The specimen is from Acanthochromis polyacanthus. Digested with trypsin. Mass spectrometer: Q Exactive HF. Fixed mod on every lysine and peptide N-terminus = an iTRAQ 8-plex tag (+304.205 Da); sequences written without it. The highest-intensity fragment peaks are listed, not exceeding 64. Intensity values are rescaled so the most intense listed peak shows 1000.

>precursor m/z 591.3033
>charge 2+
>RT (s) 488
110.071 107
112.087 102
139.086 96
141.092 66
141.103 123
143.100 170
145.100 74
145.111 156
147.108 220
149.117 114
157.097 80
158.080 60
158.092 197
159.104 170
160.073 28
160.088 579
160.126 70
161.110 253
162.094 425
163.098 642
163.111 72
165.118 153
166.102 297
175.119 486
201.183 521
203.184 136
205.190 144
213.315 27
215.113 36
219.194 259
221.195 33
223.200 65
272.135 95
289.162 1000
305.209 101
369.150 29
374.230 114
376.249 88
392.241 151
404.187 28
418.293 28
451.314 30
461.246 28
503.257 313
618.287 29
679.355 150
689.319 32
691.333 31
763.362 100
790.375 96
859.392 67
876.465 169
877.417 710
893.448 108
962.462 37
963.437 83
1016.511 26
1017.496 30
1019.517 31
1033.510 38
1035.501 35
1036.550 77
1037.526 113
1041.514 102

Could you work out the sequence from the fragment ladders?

The 2+ precursor at m/z 591.3033 corresponds to a neutral mass of 1180.592 Da.

Series: y; read from: C-terminus; start: water plus a proton (19.018):
y1 175.119: +156.101 = R
y(n) 289.162: +114.043 = perhaps N, or G + G
y(n) 404.187: +115.025 = D
y(n) 503.257: +99.070 = V
y(n) 618.287: +115.030 = D
y(n) 689.319: +71.032 = A
y(n) 790.375: +101.056 = T
Between the last y ion and the whole peptide (MH+): 391.22 = S with the terminal +304.21

b ions in order from the N-terminus, measured from a proton (1.007):
b1 392.241: +391.234 = S with the terminal +304.21
b(n) 679.355: +287.114 = maybe T + W; order not shown
b(n) 893.448: +214.093 = maybe D + V; order not shown
From: last b ion; to: whole peptide (MH+ - H2O); difference: 270.14 = maybe N + R; order not shown

These steps get as far as STADVD(114.043 Da)R, leaving the gaps open.

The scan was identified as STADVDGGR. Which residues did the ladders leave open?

114.043 = GG (calculated 114.043)
The peptide's calculated mass is 1180.599 Da.

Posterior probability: 0.99
Interpreted peaks: {"175.119": "y1 +R", "289.162": "y3 +GG", "404.187": "y4 +D", "503.257": "y5 +V", "618.287": "y6 +D", "689.319": "y7 +A", "790.375": "y8 +T", "392.241": "b1 +S", "679.355": "b4 +TAD", "893.448": "b6 +VD", "158.092": "y1-NH3", "215.113": "y2-NH3", "272.135": "y3-NH3", "112.087": "immonium R-NH3", "305.209": "cleaved tag"}